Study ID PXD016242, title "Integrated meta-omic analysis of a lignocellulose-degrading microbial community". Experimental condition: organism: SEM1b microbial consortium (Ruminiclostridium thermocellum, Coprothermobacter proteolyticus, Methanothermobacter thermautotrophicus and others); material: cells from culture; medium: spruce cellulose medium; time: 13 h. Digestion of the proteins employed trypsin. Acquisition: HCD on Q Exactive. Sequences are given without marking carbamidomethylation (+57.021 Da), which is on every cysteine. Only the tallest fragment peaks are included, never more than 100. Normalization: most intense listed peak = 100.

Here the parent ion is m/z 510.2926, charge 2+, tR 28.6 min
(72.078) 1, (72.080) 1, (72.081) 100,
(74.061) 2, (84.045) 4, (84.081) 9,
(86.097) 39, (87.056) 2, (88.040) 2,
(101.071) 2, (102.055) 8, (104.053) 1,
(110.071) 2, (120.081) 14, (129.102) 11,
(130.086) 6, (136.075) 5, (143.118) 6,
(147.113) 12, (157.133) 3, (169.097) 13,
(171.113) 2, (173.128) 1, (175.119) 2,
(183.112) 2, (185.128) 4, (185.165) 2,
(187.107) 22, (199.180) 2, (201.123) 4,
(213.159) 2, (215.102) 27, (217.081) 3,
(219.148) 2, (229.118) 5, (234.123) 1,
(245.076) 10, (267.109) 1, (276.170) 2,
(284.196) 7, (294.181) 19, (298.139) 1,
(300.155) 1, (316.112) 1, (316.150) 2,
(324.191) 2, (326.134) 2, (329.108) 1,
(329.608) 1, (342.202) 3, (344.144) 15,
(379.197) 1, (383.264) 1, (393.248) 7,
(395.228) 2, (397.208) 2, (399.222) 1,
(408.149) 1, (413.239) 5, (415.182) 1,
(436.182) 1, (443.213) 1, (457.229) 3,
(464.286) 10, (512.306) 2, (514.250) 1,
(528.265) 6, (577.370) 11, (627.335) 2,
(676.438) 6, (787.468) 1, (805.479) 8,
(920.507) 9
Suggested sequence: VDEVIAVFK (99%)
Modifications: none | Molecular formula: C48H78N10O14 | Intensity explained: 86% | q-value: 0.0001
What each peak is: [(72.08, "imm(V)"), (84.05, "imm(E-H2O)"), (84.08, "imm(K-NH3)"), (86.10, "imm(L/I)"), (88.04, "imm(D)"), (102.06, "imm(E)"), (120.08, "imm(F)"), (129.10, "y1-H2O"), (130.09, "y1-NH3"), (143.12, "internal AV-CO"), (147.11, "y1"), (157.13, "internal IA-CO"), (171.11, "internal AV"), (185.13, "internal IA"), (185.17, "internal VI-CO"), (187.11, "a2"), (201.12, "internal EV-CO"), (213.16, "internal VI"), (215.10, "b2"), (217.08, "internal DE-CO"), (229.12, "internal EV"), (245.08, "internal DE"), (276.17, "y2-H2O"), (284.20, "internal VIA"), (294.18, "y2"), (316.15, "a3"), (324.19, "internal EVI-H2O"), (326.13, "b3-H2O"), (342.20, "internal EVI"), (344.14, "b3"), (383.26, "internal VIAV"), (393.25, "y3"), (413.24, "internal EVIA"), (443.21, "b4"), (457.23, "internal DEVI"), (464.29, "y4"), (577.37, "y5"), (627.34, "b6"), (676.44, "y6"), (787.47, "y7-H2O"), (805.48, "y7"), (920.51, "y8")]